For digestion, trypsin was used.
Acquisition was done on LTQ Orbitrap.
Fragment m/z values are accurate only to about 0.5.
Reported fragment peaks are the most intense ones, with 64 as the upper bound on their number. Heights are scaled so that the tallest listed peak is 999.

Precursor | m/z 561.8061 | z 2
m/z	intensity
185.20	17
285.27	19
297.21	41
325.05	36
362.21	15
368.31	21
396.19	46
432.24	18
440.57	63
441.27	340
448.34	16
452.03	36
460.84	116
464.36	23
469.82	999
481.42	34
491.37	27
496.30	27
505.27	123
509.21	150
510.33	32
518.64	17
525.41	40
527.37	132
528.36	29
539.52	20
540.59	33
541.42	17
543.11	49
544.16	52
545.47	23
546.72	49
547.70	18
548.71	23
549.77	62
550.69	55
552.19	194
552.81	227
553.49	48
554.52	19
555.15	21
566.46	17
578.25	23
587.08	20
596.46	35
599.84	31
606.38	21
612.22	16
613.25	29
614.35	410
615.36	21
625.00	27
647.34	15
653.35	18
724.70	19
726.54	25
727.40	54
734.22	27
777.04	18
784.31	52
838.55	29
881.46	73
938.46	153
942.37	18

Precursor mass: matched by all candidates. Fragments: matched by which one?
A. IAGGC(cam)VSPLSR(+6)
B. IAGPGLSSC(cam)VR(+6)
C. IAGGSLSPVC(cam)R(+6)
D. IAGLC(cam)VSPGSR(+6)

The answer is B.

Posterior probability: 99%
Fragment ions:
396.19	b5
441.27	y8^2
460.84	y9-H2O^2
469.82	y9^2
491.37	b6-H2O
505.27	y10^2
509.21	b6 or y4-H2O
527.37	y4
528.36	y4 isotope
552.81	parent-H2O^2
578.25	b7-H2O
614.35	y5
615.36	y5 isotope
727.40	y6
784.31	y7
881.46	y8
938.46	y9